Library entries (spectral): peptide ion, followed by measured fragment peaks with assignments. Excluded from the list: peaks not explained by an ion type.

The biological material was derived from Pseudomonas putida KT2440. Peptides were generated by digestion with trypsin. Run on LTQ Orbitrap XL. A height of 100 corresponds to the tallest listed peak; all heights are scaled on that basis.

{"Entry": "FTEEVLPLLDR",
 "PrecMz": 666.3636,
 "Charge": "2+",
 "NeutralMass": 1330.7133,
 "mzs": [120.0805, 175.1186, 221.1281, 231.1128, 249.1231, 259.0916, 340.1500, 358.1612, 459.2051, 507.2058, 613.3649, 726.4501, 825.5178, 954.5610, 1083.6033],
 "intensities": [42, 22, 35, 23, 20, 9, 2, 5, 2, 9, 100, 55, 31, 28, 37],
 "annotation": ["F immonium", "y1", "a2", "b2-18", "b2", "internal-EE", "internal-EEV-18", "internal-EEV", "internal-TEEV", "b4", "y5", "y6", "y7", "y8", "y9"]}
ID confidence: near certain

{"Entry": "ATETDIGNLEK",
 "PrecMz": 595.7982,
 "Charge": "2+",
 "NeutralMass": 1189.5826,
 "mzs": [84.0813, 86.0969, 102.0551, 129.1018, 130.0862, 145.0966, 147.1124, 155.0813, 173.0919, 231.0969, 284.1242, 560.3022, 673.3849, 788.4150, 889.4620, 1018.5105],
 "intensities": [22, 100, 40, 54, 9, 63, 45, 76, 78, 9, 31, 94, 46, 68, 81, 40],
 "annotation": ["K-17 immonium", "L/I immonium", "E immonium", "y1-18", "y1-17", "a2", "y1", "b2-18", "b2", "internal-TE", "b3-18", "y5", "y6", "y7", "y8", "y9"]}
ID confidence: near certain

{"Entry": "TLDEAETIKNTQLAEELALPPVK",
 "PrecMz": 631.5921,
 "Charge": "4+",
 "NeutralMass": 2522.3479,
 "mzs": [185.1273, 187.1438, 197.1277, 201.0866, 215.1386, 245.0762, 259.0922, 294.1814, 330.1293, 330.1663, 343.2332, 422.2784, 440.2869, 553.3696, 599.8011, 608.8071, 624.4086, 663.8319, 664.3298, 672.8315, 729.3716, 737.4921, 866.5421, 995.5790],
 "intensities": [3, 37, 1, 9, 13, 3, 5, 3, 1, 3, 9, 1, 100, 15, 1, 1, 28, 1, 2, 5, 1, 13, 5, 7],
 "annotation": ["internal-LA", "a2", "b2-18", "internal-EA", "b2", "internal-DE", "internal-EE", "internal-PPV", "internal-EAE", "b3", "y3", "y4-18", "y4", "y5", "b11-18^2+", "b11^2+", "y6", "b12-18^2+", "b12-17^2+", "b12^2+", "b13^2+", "y7", "y8", "y9"]}
ID confidence: near certain

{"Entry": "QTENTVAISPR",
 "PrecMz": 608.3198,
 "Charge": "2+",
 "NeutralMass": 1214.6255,
 "mzs": [185.0926, 212.1038, 359.2029, 472.2877, 543.3253, 557.2181, 599.3136, 642.3914, 857.4828, 986.5191],
 "intensities": [4, 10, 58, 17, 93, 16, 100, 30, 24, 23],
 "annotation": ["internal-SP", "b2-18", "y3", "y4", "y5", "b5-17", "precursor-18^2+", "y6", "y8", "y9"]}
ID confidence: near certain